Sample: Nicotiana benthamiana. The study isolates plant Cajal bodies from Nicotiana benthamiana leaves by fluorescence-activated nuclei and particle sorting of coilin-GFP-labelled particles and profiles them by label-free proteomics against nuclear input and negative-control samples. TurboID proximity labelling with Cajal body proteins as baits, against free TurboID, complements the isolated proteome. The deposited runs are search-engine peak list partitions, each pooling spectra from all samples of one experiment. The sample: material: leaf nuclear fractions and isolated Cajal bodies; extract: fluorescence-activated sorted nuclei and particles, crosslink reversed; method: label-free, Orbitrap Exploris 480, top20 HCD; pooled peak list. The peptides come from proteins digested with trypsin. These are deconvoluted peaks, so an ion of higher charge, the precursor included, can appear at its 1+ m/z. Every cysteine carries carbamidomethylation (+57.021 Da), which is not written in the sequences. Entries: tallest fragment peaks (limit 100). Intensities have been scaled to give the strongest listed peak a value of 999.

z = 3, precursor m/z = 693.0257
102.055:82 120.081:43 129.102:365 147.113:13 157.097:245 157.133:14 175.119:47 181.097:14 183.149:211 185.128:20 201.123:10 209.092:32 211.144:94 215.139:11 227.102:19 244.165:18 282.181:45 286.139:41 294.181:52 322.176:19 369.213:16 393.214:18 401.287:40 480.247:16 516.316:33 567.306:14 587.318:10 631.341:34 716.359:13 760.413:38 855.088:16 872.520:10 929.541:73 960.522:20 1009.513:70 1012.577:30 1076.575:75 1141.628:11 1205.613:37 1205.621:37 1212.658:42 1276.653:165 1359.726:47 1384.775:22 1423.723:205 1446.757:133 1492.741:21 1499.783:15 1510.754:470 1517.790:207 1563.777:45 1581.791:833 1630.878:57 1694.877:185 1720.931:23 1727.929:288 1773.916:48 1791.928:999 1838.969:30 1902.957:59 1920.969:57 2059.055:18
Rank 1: GVEPIASFAEM(ox)GIKDDLLR
Confidence: 0.99
Modifications: oxidation on M11
Mass error: -0.4 ppm
Intensity explained: 92%
Cleavages seen: 15 of 18
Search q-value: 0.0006
Measured neutral mass: 2076.055 Da
Marked peaks: {"Imm-E": 102.055, "Imm-F": 120.081, "a2": 129.102, "b2": 157.097, "internal IA-CO": 157.133, "y1": 175.119, "internal PI-CO": 183.149, "internal IA": 185.128, "internal EP-H2O": 209.092, "internal PI": 211.144, "internal EP": 227.102, "internal PIA": 282.181, "b3": 286.139, "internal PIAS": 369.213, "y3": 401.287, "y4": 516.316, "internal PIASFA": 587.318, "y5": 631.341, "y7": 872.520, "y8": 929.541, "y9-CH4SO": 1012.577, "y9": 1076.575, "y10": 1205.621, "y11-CH4SO": 1212.658, "y11": 1276.653, "y12-CH4SO": 1359.726, "y12": 1423.723, "y13-CH4SO": 1446.757, "y13-H2O": 1492.741, "y13": 1510.754, "y14-CH4SO": 1517.790, "y14-H2O": 1563.777, "y14": 1581.791, "y15-CH4SO": 1630.878, "y15": 1694.877, "y16-CH4SO": 1727.929, "y16-H2O": 1773.916, "y16": 1791.928, "b18": 1902.957, "y17": 1920.969}